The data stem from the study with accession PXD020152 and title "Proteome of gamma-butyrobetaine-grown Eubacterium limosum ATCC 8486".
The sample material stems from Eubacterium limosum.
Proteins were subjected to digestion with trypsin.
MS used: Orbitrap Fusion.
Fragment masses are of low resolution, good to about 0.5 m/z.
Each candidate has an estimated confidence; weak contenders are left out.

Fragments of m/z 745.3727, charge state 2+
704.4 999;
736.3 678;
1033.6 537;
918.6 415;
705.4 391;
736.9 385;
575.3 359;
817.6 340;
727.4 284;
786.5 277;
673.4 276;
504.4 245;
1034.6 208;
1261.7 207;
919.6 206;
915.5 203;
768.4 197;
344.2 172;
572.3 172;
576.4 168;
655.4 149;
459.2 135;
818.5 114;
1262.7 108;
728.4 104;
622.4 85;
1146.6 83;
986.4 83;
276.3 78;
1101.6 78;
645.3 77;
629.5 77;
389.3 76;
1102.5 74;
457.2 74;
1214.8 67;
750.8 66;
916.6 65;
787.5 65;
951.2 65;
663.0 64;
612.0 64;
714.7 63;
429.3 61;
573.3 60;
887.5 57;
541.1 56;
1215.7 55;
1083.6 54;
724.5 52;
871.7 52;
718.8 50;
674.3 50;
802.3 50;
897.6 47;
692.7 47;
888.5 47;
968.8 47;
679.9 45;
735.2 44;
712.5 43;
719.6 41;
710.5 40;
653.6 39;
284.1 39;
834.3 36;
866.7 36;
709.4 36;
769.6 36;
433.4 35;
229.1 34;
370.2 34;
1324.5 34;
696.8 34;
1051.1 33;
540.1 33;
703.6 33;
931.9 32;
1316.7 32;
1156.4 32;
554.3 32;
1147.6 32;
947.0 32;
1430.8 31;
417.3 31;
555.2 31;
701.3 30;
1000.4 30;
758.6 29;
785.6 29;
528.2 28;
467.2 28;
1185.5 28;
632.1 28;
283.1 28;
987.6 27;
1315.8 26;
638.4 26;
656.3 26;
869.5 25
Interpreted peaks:
276.3  y(2) +TR
389.3  y(3) +L
504.4  y(4) +D
575.3  y(5) +A
704.4  y(6) +E
817.6  y(7) +I
918.6  y(8) +T
1033.6  y(9) +D
1146.6  y(10) +L
1261.7  y(11) +D
229.1  b(2) +ID
344.2  b(3) +D
457.2  b(4) +L
572.3  b(5) +D
673.4  b(6) +T
786.5  b(7) +I
915.5  b(8) +E
1101.6  b(10) +AD
1214.8  b(11) +L
1315.8  b(12) +T
622.4  y(11)-H2O(2+)
554.3  b(5)-H2O
655.4  b(6)-H2O
768.4  b(7)-H2O
1083.6  b(10)-H2O
429.3  a(4)
887.5  a(8)
736.3  p-H2O(2+)
573.3  b(5) iso1
576.4  y(5) iso1
656.3  b(6)-H2O iso1
674.3  b(6) iso1
705.4  y(6) iso1
769.6  b(7)-H2O iso1
787.5  b(7) iso1
818.5  y(7) iso1
916.6  b(8) iso1
919.6  y(8) iso1
1034.6  y(9) iso1
1147.6  y(10) iso1
1215.7  b(11) iso1
1262.7  y(11) iso1
Leading candidate: IDDLDTIEADLTR (confidence 0.99)
PTMs: none; Monoisotopic mass: 1488.7308 Da; Mass error: +0.1 ppm; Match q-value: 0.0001